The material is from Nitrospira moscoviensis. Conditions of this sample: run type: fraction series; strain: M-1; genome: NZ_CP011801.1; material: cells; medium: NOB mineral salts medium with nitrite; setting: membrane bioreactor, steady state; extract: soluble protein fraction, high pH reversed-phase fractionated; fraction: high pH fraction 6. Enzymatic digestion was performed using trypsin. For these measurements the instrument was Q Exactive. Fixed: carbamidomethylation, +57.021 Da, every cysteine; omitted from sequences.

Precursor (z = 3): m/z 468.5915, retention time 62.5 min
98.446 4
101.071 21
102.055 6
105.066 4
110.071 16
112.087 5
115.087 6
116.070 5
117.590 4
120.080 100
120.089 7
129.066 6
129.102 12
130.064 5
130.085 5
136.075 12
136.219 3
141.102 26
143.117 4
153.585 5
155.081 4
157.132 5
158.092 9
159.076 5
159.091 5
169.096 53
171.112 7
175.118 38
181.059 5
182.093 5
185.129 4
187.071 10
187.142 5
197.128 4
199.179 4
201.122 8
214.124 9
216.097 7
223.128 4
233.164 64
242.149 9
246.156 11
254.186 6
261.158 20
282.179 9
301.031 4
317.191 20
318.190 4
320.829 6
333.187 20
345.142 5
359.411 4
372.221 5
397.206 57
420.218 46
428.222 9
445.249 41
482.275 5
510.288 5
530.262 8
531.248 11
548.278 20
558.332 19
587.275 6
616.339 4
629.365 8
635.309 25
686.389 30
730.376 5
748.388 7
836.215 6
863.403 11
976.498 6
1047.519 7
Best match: FLTGEGIGALQAAR
Confidence: confident, 99%
Next best: none close
Formula: C62H102N18O19 | Calculated mass: 1402.7569 Da | Cleavages seen: 8 of 13 | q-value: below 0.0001 | Order not shown by the fragments: F1-L2, T3-I7
Annotated peaks:
175.118: y(1) +R
246.156: y(2) +A
317.191: y(3) +A
445.249: y(4) +Q
223.128: y(4)++
558.332: y(5) +L
629.365: y(6) +A
686.389: y(7) +G
261.158: b(2) +FL
158.092: y(1)-NH3
428.222: y(4)-NH3
530.262: b(5)-H2O
587.275: b(6)-H2O
233.164: a(2)
129.066: int(GA)
143.117: int(GI-CO)
157.132: int(AL-CO)
159.076: int(TG)
171.112: int(GI)
185.129: int(AL)
187.071: int(GE)
242.149: int(LQ)
101.071: imm. Q
102.055: imm. E
112.087: imm. R-NH3
120.080: imm. F
Probably co-isolated: IFPAIDISQSGTR, charge 3, m/z 468.92; its peaks: y(3) 333.187, y(4) 420.218, y(5) 548.278, y(6) 635.309, y(7) 748.388, y(9) 976.498